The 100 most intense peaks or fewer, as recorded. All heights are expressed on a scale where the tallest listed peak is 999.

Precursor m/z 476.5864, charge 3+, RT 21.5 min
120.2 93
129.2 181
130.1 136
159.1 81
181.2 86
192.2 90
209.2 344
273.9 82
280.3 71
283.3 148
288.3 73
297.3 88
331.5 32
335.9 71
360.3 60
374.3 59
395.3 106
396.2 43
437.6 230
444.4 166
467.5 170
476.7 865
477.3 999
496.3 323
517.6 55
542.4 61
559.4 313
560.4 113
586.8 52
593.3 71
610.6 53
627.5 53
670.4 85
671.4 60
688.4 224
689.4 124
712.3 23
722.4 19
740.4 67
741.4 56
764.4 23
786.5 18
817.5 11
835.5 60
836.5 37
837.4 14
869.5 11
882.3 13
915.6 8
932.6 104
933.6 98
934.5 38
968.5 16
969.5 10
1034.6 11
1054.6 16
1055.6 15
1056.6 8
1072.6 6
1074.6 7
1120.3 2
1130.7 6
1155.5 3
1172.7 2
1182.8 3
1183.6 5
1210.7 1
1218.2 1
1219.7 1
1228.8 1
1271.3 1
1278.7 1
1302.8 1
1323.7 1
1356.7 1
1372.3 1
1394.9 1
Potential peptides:
- AHWTPFEGQKVK	99%
Modifications: none | Formula: C67H98N18O17 | Precursor error: +1.1 ppm | Intensity explained: 45% | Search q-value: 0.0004 | Protein match: Multifunctional protein CAD (CAD, P27708) | Taxon: Homo sapiens | Observed mass: 1426.737 Da | Order not shown by the fragments: G8-Q9, K10-K12
Interpreted peaks: 374.3 [y3] | 559.4 [y5] | 280.3 [y5 2+] | 688.4 [y6] | 835.5 [y7] | 932.6 [y8] | 517.6 [y9 2+] | 1219.7 [y10] | 610.6 [y10 2+] | 1356.7 [y11] | 209.2 [b2] | 395.3 [b3] | 496.3 [b4] | 593.3 [b5] | 297.3 [b5 2+] | 740.4 [b6] | 869.5 [b7] | 1054.6 [b9] | 129.2 [y1-H2O] | 542.4 [y5-NH3] | 335.9 [y6-H2O 2+] | 817.5 [y7-H2O] | 915.6 [y8-NH3] | 192.2 [b2-NH3] | 722.4 [b6-H2O] | 181.2 [a2] | 120.2 [immonium F] | 159.1 [immonium W] | 560.4 [y5 isotope] | 689.4 [y6 isotope] | 836.5 [y7 isotope]

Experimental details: The sample was obtained from Homo sapiens. Interactome study of the invadopodia scaffold protein TKS5 (SH3PXD2A) in MDA-MB-231 breast cancer cells plated for 90 min on fibrillar type I collagen. Anti-GFP immunoprecipitates from cells stably expressing TKS5-GFP were compared with those from parental cells not expressing TKS5-GFP, in biological triplicate. Sample conditions: strain: MDA-MB-231; material: cell lysate; treatment: plated on fibrillar type I collagen; time: 90 min on collagen; extract: anti-GFP immunoprecipitation (GFP-Trap), on-bead digest. The proteins were cleaved with trypsin. Peptides were fragmented with HCD and the spectra were recorded on Orbitrap Fusion. The fragment scans are low resolution (about ±0.5 m/z).